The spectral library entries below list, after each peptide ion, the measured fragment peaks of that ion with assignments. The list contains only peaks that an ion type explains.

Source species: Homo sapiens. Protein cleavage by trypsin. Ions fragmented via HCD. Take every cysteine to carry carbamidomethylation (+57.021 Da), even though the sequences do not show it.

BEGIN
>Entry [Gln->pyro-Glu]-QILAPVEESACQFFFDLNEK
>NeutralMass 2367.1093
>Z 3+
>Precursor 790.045
[197.1287,31] <a2>
[201.1240,5] <int VE-CO>
[225.1238,6] <b2>
[228.1346,4] <int LN>
[229.1187,9] <int VE>
[244.0925,4] <int NE>
[258.1458,5] <y2-H2O>
[259.0914,5] <int EE>
[267.1494,7] <int FF-CO>
[289.0970,8] <int CQ>
[295.1435,4] <int FF>
[310.2128,15] <a3>
[326.1715,24] <int PVE>
[338.2077,100] <b3>
[373.1712,8] <y3-NH3>
[390.1985,16] <y3>
[397.2097,4] <int APVE>
[409.2472,14] <b4>
[410.1715,6] <int FFD>
[455.2154,20] <int PVEE>
[503.2834,18] <y4>
[542.2455,7] <int PVEES>
[585.2869,3] <y9-H2O²⁺>
[613.2837,8] <int PVEESA>
[618.3096,22] <y5>
[765.3788,30] <y6>
[912.4459,32] <y7>
[1059.5161,21] <y8>
[1187.5728,5] <y9>
[1347.6038,8] <y10>
[1418.6296,6] <y11>
[1505.6842,6] <y12>
[1634.7135,3] <y13>
END
Estimated probability: 99%

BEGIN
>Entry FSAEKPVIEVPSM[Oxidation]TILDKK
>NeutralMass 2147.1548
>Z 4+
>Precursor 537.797
[120.0813,100] <imm(F)>
[129.1025,22] <y1-H2O>
[147.1130,7] <y1>
[207.1134,47] <a2>
[235.1079,31] <b2>
[275.2081,21] <y2>
[390.2330,5] <y3>
[503.3187,18] <y4>
[524.7908,67] <y9²⁺>
[533.5455,18] <prec-NH3⁴⁺>
[574.3261,7] <y10²⁺>
[638.6924,17] <y17³⁺>
[638.8514,6] <y11²⁺>
[667.7077,31] <y18³⁺>
[668.0375,71] <y18³⁺+i>
[759.4064,14] <b7>
[793.4510,5] <y14²⁺>
[848.4913,7] <y15-H2O²⁺>
[854.4747,7] <b8-H2O>
[1001.5170,5] <b9>
[1048.5640,15] <y9>
END
Estimated probability: 99%

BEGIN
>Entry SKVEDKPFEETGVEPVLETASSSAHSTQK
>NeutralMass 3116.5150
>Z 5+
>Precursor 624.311
[110.0719,15] <imm(H)>
[120.0810,17] <imm(F)>
[129.1025,100] <y1-H2O>
[130.0867,13] <y1-NH3>
[147.1131,32] <y1>
[216.1338,43] <b2>
[310.2125,13] <int PVL>
[315.2030,18] <b3>
[374.1715,13] <int PFE>
[463.2502,27] <y4>
[503.2167,13] <int PFEE>
[559.2753,19] <b5>
[600.3123,24] <y5>
[674.3318,17] <b12²⁺>
[687.3704,14] <b6>
[758.3768,20] <y7>
[788.3790,16] <b14²⁺>
[816.4103,54] <b23³⁺>
[845.4084,34] <y8>
[932.4468,46] <y9>
[1003.4807,31] <y10>
[1104.5254,27] <y11>
[1233.5795,13] <y12>
END
Estimated probability: 99%

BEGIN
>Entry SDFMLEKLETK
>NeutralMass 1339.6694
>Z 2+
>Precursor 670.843
[120.0811,100] <imm(F)>
[129.1024,28] <y1-H2O>
[130.0866,6] <y1-NH3>
[147.1134,13] <y1>
[203.0666,22] <b2>
[230.1490,5] <y2-H2O>
[248.1604,49] <y2>
[251.1214,14] <int FM-CO>
[279.1173,7] <int FM>
[350.1343,79] <b3>
[359.1960,7] <y3-H2O>
[377.2038,8] <y3>
[481.1793,23] <b4>
[490.2846,21] <y4>
[496.2798,13] <y8²⁺>
[569.8112,62] <y9²⁺>
[618.3860,29] <y5>
[747.4203,44] <y6>
[860.5116,83] <y7>
[991.5503,51] <y8>
[1093.5269,10] <b9>
[1138.6187,10] <y9>
END
Estimated probability: 99%